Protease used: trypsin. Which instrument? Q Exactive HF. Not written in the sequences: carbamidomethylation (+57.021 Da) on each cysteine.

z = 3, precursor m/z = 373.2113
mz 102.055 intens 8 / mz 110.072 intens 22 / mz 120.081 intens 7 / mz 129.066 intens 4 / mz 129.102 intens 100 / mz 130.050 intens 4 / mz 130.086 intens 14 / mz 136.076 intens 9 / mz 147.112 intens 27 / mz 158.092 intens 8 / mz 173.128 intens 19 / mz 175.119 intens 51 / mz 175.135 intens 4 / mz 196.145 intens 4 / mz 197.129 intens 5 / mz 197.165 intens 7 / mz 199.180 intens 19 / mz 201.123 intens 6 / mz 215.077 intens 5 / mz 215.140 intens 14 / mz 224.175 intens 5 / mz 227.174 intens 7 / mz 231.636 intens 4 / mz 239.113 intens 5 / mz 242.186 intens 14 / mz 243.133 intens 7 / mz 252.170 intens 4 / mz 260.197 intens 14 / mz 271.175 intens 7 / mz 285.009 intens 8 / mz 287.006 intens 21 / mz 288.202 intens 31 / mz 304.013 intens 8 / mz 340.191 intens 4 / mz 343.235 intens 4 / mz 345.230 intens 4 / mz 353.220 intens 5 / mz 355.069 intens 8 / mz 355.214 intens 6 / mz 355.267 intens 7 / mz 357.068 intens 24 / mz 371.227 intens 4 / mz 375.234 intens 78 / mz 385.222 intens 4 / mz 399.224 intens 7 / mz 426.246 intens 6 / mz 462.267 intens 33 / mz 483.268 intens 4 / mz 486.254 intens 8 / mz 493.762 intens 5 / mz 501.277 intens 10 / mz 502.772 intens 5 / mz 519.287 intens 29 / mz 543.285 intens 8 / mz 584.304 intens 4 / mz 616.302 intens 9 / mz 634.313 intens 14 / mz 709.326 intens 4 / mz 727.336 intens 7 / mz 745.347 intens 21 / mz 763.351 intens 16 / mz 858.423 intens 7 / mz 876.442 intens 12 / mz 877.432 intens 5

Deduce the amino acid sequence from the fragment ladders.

For the precursor at m/z 373.2113 in charge state 3+, the neutral mass is 1116.612 Da.

From a start of water plus a proton (19.018), the y ions read from the C-terminal end:
y1 175.119: +156.101 = R
y2 288.202: +113.083 = L/I
y3 375.234: +87.032 = S
y4 462.267: +87.033 = S
y5 519.287: +57.020 = G
y6 634.313: +115.026 = D
y7 763.351: +129.038 = E
y8 876.442: +113.091 = L/I
Final y -> MH+: 241.18 = tentatively K + L/I, order unknown

Series: b; read from: N-terminus; start: a proton (1.007):
b2 242.186: +241.179 = tentatively K + L/I, order unknown
b3 355.267: +113.081 = L/I

What the steps support is [241.179 Da]LEDGSSLR; they leave the rest open. L is written for L/I.

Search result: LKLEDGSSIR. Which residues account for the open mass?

241.179: LK, 241.179 by calculation
Calculated mass 1116.614 Da; observed 1116.612 Da.

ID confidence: 0.99
What each peak is: imm(E) at 102.055; y1-NH3+ at 158.092; int SI-CO at 173.128; y1+ at 175.119; int SI at 201.123; int LE-CO at 215.140; b2-H2O+ at 224.175; y4++ at 231.636; b2+ at 242.186; int LE at 243.133; y2-NH3+ at 271.175; y2+ at 288.202; int KLE-H2O at 353.220; b3+ at 355.267; int KLE at 371.227; y3+ at 375.234; y4+ at 462.267; int KLED at 486.254; y9-H2O++ at 493.762; y5-H2O+ at 501.277; y9++ at 502.772; y5+ at 519.287; y6-H2O+ at 616.302; y6+ at 634.313; y7-H2O+ at 745.347; y7+ at 763.351; y8-H2O+ at 858.423; y8+ at 876.442